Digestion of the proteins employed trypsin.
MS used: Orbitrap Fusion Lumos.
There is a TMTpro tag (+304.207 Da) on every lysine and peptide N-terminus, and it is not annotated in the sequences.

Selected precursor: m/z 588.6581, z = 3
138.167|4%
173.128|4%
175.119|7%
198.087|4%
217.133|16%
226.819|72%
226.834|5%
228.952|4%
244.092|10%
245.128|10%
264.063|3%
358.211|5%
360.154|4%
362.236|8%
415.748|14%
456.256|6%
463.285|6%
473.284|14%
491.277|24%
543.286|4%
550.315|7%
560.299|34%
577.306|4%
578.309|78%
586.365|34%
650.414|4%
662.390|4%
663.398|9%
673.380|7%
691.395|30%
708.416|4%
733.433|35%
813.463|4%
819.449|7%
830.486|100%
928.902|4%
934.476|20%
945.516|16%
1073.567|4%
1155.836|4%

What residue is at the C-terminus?
It is arginine (R).

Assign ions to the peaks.
  830.486 y7
  578.309 b3
  733.433 y6
  586.365 y5
  560.299 b3-H2O
  691.395 b4
  491.277 b2
  934.476 b6
  945.516 y8
  217.133 internal PF-CO
  473.284 y4
  415.748 y7++
  244.092 internal QD
  245.128 internal PF
  663.398 a4
  362.236 b1
  550.315 a3
  673.380 b4-H2O
  175.119 y1
  819.449 b5
  456.256 y4-NH3
  463.285 a2
  358.211 internal PFL
  360.154 internal DPF
  1073.567 y9
  813.463 y7-NH3

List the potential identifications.
GQ[Deamidated]SLQDPFLNALR, 0.99

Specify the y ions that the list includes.
y1, y4, y5, y6, y7, y8 and y9.

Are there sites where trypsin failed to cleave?
Missed sites: 0.

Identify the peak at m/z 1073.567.
The peak at m/z 1073.567 is assigned to y9, which represents the last 9 residues (QDPFLNALR), charge 1+.

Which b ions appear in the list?
b1, b2, b3, b4, b5 and b6.